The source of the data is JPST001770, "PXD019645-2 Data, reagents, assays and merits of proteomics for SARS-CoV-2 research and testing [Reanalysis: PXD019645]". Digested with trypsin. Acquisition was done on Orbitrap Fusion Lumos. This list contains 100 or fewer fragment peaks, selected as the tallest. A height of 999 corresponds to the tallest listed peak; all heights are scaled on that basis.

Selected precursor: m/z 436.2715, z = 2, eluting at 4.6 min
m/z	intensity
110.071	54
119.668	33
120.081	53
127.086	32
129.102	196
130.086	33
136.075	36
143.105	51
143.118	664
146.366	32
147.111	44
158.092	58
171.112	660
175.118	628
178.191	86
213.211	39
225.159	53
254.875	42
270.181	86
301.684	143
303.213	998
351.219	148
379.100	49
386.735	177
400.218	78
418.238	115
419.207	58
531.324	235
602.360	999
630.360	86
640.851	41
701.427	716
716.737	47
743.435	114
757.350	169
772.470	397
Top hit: VAVALDKR - 0.99
Modified residues: none; Calculated mass: 870.5287 Da; Precursor mass error: -0.3 ppm; Intensity explained: 81%
Annotated peaks: a2 = 143.12; y1-NH3 = 158.09; b2 = 171.11; y1 = 175.12; b3 = 270.18; y5++ = 301.68; y2 = 303.21; y6++ = 351.22; y7++ = 386.74; y3 = 418.24; y4 = 531.32; y5 = 602.36; y6 = 701.43; y7 = 772.47